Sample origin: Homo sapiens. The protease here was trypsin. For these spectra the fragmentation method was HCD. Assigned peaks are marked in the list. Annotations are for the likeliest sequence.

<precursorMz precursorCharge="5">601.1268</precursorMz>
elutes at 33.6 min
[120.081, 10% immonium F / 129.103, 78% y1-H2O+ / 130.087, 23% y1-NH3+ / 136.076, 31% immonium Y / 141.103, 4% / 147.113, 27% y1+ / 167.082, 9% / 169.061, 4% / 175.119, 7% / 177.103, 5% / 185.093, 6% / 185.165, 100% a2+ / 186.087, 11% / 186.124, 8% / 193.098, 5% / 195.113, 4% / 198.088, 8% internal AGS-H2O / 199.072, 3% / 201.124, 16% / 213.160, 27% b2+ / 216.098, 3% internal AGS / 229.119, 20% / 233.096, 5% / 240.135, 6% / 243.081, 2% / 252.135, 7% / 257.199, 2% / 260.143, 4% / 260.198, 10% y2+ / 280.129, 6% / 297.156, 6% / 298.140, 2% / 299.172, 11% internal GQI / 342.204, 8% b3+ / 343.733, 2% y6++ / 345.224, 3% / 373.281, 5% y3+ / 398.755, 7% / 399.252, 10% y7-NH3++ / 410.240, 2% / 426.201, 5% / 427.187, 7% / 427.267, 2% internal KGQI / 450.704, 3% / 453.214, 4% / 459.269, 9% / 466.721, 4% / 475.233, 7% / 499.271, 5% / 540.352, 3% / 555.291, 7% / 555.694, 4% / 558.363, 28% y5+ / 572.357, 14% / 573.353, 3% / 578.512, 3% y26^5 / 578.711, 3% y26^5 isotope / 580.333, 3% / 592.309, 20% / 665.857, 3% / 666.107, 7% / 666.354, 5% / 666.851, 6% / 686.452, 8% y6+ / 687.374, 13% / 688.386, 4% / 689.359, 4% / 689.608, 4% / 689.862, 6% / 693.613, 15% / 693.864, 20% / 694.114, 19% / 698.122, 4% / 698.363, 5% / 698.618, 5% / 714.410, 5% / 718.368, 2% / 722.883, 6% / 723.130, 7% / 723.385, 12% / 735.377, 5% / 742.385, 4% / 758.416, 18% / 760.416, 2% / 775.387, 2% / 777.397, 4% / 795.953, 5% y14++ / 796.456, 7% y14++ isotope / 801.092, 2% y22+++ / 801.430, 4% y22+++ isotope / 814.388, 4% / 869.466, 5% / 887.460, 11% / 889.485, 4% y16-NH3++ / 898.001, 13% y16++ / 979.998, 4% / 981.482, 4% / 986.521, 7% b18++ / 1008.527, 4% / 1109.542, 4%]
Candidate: IVEMKKGSNGYGFYLRAGSEQKGQIIK
Confidence: strong
Modified residues: none; Elemental formula: C134H217N37O39S; Mass error: +4.0 ppm; Intensity explained: 48%; Taxon: Homo sapiens; Stretches of unproven order: M4-K5, K6-Y11, G12-F13, Y14-G18, S19-Q21, G23-Q24